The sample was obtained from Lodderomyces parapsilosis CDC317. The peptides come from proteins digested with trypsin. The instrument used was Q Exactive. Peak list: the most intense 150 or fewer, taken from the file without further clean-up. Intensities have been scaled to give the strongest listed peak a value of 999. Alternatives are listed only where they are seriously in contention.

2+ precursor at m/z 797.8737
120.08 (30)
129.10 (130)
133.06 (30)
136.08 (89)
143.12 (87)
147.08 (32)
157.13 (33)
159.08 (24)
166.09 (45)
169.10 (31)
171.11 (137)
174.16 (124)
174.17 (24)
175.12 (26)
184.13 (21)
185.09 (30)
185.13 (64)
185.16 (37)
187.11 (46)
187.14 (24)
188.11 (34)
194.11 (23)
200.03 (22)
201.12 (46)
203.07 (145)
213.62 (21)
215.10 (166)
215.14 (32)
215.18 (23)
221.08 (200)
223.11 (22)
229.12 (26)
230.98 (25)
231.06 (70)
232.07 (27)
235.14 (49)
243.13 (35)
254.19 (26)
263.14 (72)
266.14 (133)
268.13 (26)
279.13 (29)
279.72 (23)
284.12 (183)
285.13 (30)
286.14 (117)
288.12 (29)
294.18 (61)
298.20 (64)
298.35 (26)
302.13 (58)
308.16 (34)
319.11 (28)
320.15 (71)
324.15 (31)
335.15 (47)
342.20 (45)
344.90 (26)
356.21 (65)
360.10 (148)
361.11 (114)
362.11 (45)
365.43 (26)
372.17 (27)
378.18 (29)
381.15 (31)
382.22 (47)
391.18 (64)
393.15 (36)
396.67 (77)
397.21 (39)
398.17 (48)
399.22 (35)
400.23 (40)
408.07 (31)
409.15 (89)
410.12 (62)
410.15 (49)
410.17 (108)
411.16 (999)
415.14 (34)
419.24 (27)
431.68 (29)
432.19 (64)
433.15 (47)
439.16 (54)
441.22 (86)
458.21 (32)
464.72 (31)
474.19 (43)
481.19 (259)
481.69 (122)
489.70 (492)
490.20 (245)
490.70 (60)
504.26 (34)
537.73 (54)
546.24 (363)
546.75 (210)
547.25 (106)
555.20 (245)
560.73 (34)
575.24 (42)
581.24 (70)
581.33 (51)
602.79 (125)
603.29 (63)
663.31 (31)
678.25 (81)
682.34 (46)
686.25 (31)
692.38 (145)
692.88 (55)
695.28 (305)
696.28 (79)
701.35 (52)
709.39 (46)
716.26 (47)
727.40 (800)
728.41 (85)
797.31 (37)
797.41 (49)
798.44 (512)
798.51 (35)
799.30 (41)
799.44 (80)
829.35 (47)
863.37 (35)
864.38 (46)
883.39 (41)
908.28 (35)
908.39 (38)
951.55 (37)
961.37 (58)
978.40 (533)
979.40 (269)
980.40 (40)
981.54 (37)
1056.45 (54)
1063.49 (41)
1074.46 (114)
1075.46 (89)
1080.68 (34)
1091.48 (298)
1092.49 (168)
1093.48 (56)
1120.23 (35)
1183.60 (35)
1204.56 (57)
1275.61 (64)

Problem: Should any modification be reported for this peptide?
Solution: Yes, namely oxidation on M3.

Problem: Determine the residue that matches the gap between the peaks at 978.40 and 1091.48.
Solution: The separation is 113.08, consistent with leucine or isoleucine (L/I) at residue mass 113.08.

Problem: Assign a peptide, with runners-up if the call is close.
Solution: YVM[+15.9949]GNNPADLLAVDS
Match probability: 99%

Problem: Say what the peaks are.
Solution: 221.08 = y2; 320.15 = y3; 391.18 = y4; 504.26 = y5; 263.14 = b2; 410.17 = b3; 581.24 = b5; 695.28 = b6; 863.37 = b8; 978.40 = b9; 1091.48 = b10; 1204.56 = b11; 1275.61 = b12; 203.07 = y2-H2O; 302.13 = y3-H2O; 678.25 = b6-NH3; 961.37 = b9-NH3; 1074.46 = b10-NH3; 235.14 = a2; 284.12 = internal PAD; 286.14 = internal AVD; 319.11 = internal M[+15.9949]GN; 342.20 = internal DLL; 397.21 = internal PADL; 398.17 = internal NPAD; 399.22 = internal LAVD; 433.15 = internal M[+15.9949]GNN; 581.33 = internal PADLLA; 136.08 = immonium Y; 285.13 = internal PAD+i; 696.28 = b6+i; 979.40 = b9+i; 980.40 = b9+2i; 1075.46 = b10-NH3+i; 1092.49 = b10+i; 1093.48 = b10+2i

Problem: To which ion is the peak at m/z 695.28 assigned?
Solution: The signal at m/z 695.28 corresponds to b6, namely the first 6 residues (YVMGNN), charge 1+.